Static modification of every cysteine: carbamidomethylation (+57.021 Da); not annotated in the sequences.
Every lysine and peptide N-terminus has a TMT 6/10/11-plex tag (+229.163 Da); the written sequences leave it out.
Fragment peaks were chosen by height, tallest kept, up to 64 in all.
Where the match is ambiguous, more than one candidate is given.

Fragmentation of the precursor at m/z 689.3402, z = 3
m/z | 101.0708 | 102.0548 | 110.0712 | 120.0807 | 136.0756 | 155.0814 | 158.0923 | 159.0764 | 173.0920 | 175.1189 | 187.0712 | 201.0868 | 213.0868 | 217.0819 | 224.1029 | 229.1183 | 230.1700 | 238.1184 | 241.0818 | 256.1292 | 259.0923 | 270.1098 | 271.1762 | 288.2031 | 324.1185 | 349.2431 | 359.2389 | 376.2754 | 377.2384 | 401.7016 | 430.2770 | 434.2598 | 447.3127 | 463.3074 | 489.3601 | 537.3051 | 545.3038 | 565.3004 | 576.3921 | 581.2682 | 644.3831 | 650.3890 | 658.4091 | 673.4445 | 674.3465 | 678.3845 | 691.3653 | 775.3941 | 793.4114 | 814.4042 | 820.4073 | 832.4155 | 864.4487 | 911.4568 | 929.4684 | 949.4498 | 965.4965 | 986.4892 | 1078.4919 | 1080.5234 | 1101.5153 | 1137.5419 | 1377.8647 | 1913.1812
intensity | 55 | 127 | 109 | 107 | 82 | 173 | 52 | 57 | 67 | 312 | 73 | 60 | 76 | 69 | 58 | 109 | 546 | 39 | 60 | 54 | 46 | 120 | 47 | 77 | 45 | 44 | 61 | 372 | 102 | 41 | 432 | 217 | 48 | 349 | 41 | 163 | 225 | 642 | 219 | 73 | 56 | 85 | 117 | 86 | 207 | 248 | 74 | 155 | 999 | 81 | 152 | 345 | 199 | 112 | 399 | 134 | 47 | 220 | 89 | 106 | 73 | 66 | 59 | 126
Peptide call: FGMLDATDGPGTEDAALR (almost certain, 99%)
Modified residues: only the fixed ones
Chemical formula: C85[13C]4H141N22[15N]O31S
Calculated monoisotopic mass: 2064.9989 Da
Precursor error: -0.1 ppm
Bond coverage: 17 of 17
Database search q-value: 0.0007
Protein match: Myosin phosphatase Rho-interacting protein (MPRIP, Q6WCQ1)
Protein's organism: Homo sapiens
Observed mass: 2064.999 Da
Fragment ions:
175.1189 y1
288.2031 y2
359.2389 y3
430.2770 y4
545.3038 y5
674.3465 y6
775.3941 y7
832.4155 y8
929.4684 y9
986.4892 y10
1101.5153 y11
377.2384 b1
434.2598 b2
565.3004 b3
678.3845 b4
793.4114 b5
864.4487 b6
965.4965 b7
1080.5234 b8
1137.5419 b9
158.0923 y1-NH3
271.1762 y2-NH3
814.4042 y8-H2O
911.4568 y9-H2O
349.2431 a1
537.3051 a3
650.3890 a4
155.0814 internal-GP
159.0764 internal-GT
173.0920 internal-AT
187.0712 internal-DA
217.0819 internal-TD
229.1183 internal-LD
238.1184 internal-PGT-H2O
256.1292 internal-PGT
270.1098 internal-DGP
102.0548 imm. E
120.0807 imm. F
230.1700 cleaved tag

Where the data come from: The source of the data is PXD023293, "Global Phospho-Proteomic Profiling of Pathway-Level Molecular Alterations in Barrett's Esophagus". Sample species: Homo sapiens. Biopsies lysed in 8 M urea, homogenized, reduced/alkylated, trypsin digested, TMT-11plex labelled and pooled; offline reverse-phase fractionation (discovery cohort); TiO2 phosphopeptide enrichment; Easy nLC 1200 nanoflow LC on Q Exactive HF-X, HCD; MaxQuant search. Sample conditions: material: esophageal biopsy; multiplexed: Barrett's esophagus, paired adjacent normal and non-Barrett's control biopsies. The digesting enzyme was trypsin. Data acquired on Q Exactive HF-X. Peaks come from MaxQuant's processed lists, in which most multiply charged fragments are given as 1+.